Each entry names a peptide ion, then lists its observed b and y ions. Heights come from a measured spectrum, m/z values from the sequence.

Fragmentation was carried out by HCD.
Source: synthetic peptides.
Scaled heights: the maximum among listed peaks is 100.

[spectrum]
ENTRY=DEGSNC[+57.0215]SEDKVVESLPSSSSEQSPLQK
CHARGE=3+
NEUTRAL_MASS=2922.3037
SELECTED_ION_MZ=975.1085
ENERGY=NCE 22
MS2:
147.113 [4.2] y1
245.077 [1.7] b2
275.171 [1.1] y2
302.098 [2.0] b3
485.308 [15.2] y4
561.704 [1.2] b10^2
572.340 [6.9] y5
611.238 [4.8] b11^2
637.815 [76.3] y12^2
660.772 [9.4] b12^2
694.357 [5.0] y13^2
700.399 [4.0] y6
725.294 [9.6] b13^2
737.873 [1.7] y14^2
768.810 [31.6] b14^2
825.352 [12.8] b15^2
829.441 [4.3] y7
873.878 [1.7] b16^2
916.473 [8.6] y8
994.305 [2.3] b9
1003.505 [7.6] y9
1090.537 [6.3] y10
1176.493 [1.7] b22^2
1177.570 [5.6] y11
1220.009 [2.9] b23^2
1221.469 [4.8] b11
1274.622 [100.0] y12
1320.537 [5.3] b12
1536.612 [2.5] b14
1603.781 [2.5] y15
1649.696 [13.5] b15

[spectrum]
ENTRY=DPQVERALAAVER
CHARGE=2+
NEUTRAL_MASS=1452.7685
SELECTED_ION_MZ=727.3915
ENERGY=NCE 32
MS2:
175.119 [5.5] y1
304.162 [0.6] y2
443.267 [2.3] y8^2
490.762 [0.6] b9^2
526.280 [0.9] b10^2
545.304 [1.0] y5
621.352 [0.6] y11^2
669.878 [100.0] y12^2
729.425 [1.4] y7
909.479 [0.6] b8
1051.553 [1.0] b10
1279.664 [1.3] b12

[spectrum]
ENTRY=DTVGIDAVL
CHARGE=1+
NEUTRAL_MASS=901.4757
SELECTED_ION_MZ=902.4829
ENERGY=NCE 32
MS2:
217.082 [31.4] b2
316.150 [27.7] b3
373.172 [100.0] b4
486.256 [28.5] b5
672.320 [32.6] b7

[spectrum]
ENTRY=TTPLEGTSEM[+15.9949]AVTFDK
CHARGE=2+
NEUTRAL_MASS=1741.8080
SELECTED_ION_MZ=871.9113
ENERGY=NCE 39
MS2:
147.113 [29.7] y1
203.103 [11.9] b2
262.140 [66.0] y2
300.155 [8.7] b3
409.208 [46.6] y3
413.239 [3.4] b4
510.256 [100.0] y4
609.324 [32.8] y5
680.361 [30.1] y6
770.864 [2.6] y14^2
827.397 [6.0] y7
956.439 [4.9] y8
1043.471 [7.7] y9
1144.519 [4.1] y10
1201.541 [13.0] y11
1330.583 [11.1] y12
1443.667 [2.6] y13

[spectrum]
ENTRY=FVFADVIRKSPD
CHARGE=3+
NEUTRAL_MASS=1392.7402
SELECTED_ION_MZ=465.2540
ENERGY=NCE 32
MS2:
134.045 [0.7] y1
231.098 [63.7] y2
247.144 [21.7] b2
318.130 [9.2] y3
358.208 [0.8] y6^2
394.213 [0.5] b3
407.743 [18.0] y7^2
446.225 [3.6] y4
465.250 [19.5] b4
465.256 [19.5] y8^2
500.775 [43.5] y9^2
574.309 [100.0] y10^2
602.326 [12.7] y5
623.843 [12.2] y11^2
715.410 [27.6] y6
814.478 [23.4] y7
929.505 [51.9] y8
1000.542 [29.9] y9
1147.611 [1.9] y10

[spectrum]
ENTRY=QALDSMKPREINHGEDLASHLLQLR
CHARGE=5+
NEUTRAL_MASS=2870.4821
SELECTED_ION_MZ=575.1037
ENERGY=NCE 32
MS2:
175.119 [16.7] y1
200.103 [10.2] b2
288.203 [6.1] y2
313.187 [3.0] b3
313.191 [3.0] y8^3
321.719 [2.8] y5^2
390.248 [21.0] y6^2
416.262 [30.4] y3
428.214 [1.7] b4
433.764 [10.2] y7^2
469.283 [8.0] y8^2
496.935 [7.6] y13^3
515.246 [7.9] b5
525.825 [13.5] y9^2
529.346 [100.0] y4
569.614 [2.1] b15^3
572.644 [1.8] y15^3
583.338 [18.4] y10^2
607.956 [3.7] b16^3
642.430 [66.0] y5
647.859 [10.3] y11^2
676.370 [39.4] y12^2
698.341 [5.7] b19^3
700.043 [21.4] y18^3
742.742 [5.4] y19^3
744.900 [5.6] y13^2
779.489 [8.0] y6
786.422 [2.5] y20^3
815.432 [5.4] y21^3
853.775 [4.0] y22^3
866.521 [11.6] y7
937.558 [5.3] y8

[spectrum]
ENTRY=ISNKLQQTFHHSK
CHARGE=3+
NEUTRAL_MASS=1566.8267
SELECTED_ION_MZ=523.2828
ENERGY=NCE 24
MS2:
147.113 [7.6] y1
201.123 [12.4] b2
234.145 [3.7] y2
371.204 [4.7] y3
378.693 [4.4] y6^2
406.735 [2.4] b7^2
443.261 [2.8] b4
457.259 [2.7] b8^2
508.263 [4.3] y4
563.294 [5.0] y9^2
627.341 [3.8] y10^2
655.331 [6.4] y5
667.852 [2.8] b11^2
684.363 [39.1] y11^2
727.879 [100.0] y12^2
756.379 [8.6] y6

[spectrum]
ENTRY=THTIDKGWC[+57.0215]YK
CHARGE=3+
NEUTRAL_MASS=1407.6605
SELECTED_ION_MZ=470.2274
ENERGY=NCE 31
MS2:
147.113 [25.6] y1
239.114 [100.0] b2
310.176 [12.9] y2
340.162 [17.6] b3
357.157 [5.0] y5^2
377.198 [3.6] b7^2
421.205 [17.0] y6^2
453.246 [3.9] b4
478.718 [15.4] y7^2
535.260 [15.7] y8^2
550.253 [12.9] b9^2
568.273 [18.8] b5
585.784 [65.9] y9^2
654.314 [6.0] y10^2
656.286 [17.1] y4
713.308 [55.4] y5
841.403 [11.5] y6
956.429 [26.4] y7

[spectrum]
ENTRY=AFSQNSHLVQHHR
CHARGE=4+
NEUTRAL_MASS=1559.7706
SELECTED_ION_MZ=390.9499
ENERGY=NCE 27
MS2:
156.593 [2.3] y2^2
175.119 [22.9] y1
219.113 [17.1] b2
225.122 [6.6] y3^2
289.151 [1.9] y4^2
312.178 [25.6] y2
338.686 [5.7] y5^2
376.532 [3.2] y9^3
395.228 [11.0] y6^2
419.218 [8.2] y10^3
448.229 [59.3] y11^3
449.237 [27.8] y3
463.757 [31.1] y7^2
497.252 [5.6] y12^3
507.273 [23.4] y8^2
564.294 [100.0] y9^2
577.295 [27.4] y4
628.324 [11.5] y10^2
671.840 [34.6] y11^2
676.364 [32.7] y5
789.448 [18.8] y6

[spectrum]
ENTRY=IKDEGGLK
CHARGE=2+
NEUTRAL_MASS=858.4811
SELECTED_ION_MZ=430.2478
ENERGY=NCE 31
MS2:
147.113 [15.8] y1
242.186 [3.5] b2
260.197 [5.6] y2
373.706 [35.5] y7^2
374.240 [9.4] y4
503.282 [17.2] y5
600.299 [11.1] b6
618.309 [100.0] y6
746.404 [56.3] y7